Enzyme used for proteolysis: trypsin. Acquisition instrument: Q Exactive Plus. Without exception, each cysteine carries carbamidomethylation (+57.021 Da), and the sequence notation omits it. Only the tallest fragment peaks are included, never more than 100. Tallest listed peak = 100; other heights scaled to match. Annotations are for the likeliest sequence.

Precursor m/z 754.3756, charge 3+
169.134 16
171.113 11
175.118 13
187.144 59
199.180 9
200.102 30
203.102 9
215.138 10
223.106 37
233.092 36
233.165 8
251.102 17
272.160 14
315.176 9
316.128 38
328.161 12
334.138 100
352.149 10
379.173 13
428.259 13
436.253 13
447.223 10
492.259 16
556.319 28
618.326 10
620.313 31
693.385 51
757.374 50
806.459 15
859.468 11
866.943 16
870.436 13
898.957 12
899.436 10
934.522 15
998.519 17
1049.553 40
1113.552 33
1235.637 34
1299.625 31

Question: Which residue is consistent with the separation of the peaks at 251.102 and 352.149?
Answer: Between the peaks lies a gap of 101.047, matching threonine (T), for which the residue mass is 101.048.

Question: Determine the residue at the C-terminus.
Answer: Arginine (R)

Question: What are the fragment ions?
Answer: y_1 175.118; y_3 379.173; y_4 492.259; y_5 620.313; y_6 757.374; y_8 998.519; y_9 1113.552; y_10 1299.625; y_14++ 870.436; y_15++ 898.957; b_2 251.102; b_3 352.149; y_3-CH4SO 315.176; y_4-CH4SO 428.259; y_5-CH4SO 556.319; y_7-CH4SO 806.459; y_8-CH4SO 934.522; y_9-CH4SO 1049.553; y_15-CH4SO++ 866.943; b_2-H2O 233.092; b_3-H2O 334.138; b_4-H2O 447.223; a_2 223.106; int(IG) 171.113; int(TI-CO) 187.144; int(AQ) 200.102; int(TI) 215.138; int(TIG) 272.160; int(AQQ) 328.161

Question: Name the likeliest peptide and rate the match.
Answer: YSTIGLAQQWDQLHQLGM(ox)R
Match confidence: 0.99

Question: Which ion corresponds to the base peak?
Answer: That peak, m/z 334.138, is b_3-H2O: the first 3 residues (YST), charge 1+ after loss of water.

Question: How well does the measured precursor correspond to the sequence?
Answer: The calculated m/z equals 754.3759; accordingly, the error equals -0.4 ppm.